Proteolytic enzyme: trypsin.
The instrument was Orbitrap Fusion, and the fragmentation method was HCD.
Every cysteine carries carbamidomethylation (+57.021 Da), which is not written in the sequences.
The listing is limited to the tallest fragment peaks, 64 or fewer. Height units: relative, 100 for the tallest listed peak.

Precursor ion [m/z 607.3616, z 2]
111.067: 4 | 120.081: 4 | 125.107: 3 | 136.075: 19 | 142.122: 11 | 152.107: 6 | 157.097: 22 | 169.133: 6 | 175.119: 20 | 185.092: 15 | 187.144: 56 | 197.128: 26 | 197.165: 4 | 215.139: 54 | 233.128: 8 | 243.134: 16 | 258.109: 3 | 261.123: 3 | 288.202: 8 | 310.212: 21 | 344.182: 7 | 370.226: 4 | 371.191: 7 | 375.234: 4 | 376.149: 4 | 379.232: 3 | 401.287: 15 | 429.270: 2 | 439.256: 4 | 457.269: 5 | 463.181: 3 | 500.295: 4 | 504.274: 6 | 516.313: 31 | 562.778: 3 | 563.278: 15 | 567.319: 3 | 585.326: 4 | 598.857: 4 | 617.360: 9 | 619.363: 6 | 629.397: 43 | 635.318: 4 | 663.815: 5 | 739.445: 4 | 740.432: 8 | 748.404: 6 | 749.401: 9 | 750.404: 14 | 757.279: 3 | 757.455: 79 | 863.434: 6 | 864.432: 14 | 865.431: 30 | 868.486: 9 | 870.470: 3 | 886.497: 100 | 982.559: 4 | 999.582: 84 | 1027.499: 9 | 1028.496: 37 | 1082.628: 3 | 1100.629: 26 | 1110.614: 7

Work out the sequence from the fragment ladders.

The neutral mass of the precursor (m/z 607.3616, 2+) is 1212.709 Da.

We read the y series from the C-terminus, starting from water plus a proton (19.018):
y1 175.119: +156.101 = R
y2 288.202: +113.083 = L/I
y3 401.287: +113.085 = L/I
y4 516.313: +115.026 = D
y5 629.397: +113.084 = L/I
y6 757.455: +128.058 = Q
y7 886.497: +129.042 = E
y8 999.582: +113.085 = L/I
y9 1100.629: +101.047 = T
Delta mass, final y ion to intact peptide (MH+): 113.09 = L/I

b ions read from the N-terminal end; the starting point is a proton (1.007):
b2 215.139: +214.132 = a gap that may be L/I + T (this step gives no order)
b4 457.269: +242.130 = a gap that may be E + L/I, or K + N (this step gives no order)
b5 585.326: +128.057 = Q

Matched peptide: LTLEQIDLIR. Calculated mass: 1212.708 Da. These steps cannot tell L from I.

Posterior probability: 99%
Peak labels: 175.119 is y1+ | 288.202 is y2+ | 401.287 is y3+ | 516.313 is y4+ | 629.397 is y5+ | 757.455 is y6+ | 379.232 is y6++ | 886.497 is y7+ | 999.582 is y8+ | 500.295 is y8++ | 1100.629 is y9+ | 215.139 is b2+ | 457.269 is b4+ | 585.326 is b5+ | 739.445 is y6-H2O+ | 740.432 is y6-NH3+ | 370.226 is y6-H2O++ | 868.486 is y7-H2O+ | 982.559 is y8-NH3+ | 1082.628 is y9-H2O+ | 197.128 is b2-H2O+ | 310.212 is b3-H2O+ | 439.256 is b4-H2O+ | 567.319 is b5-H2O+ | 187.144 is a2+ | 429.270 is a4+ | 243.134 is internal LE | 258.109 is internal EQ | 344.182 is internal TLE | 371.191 is internal LEQ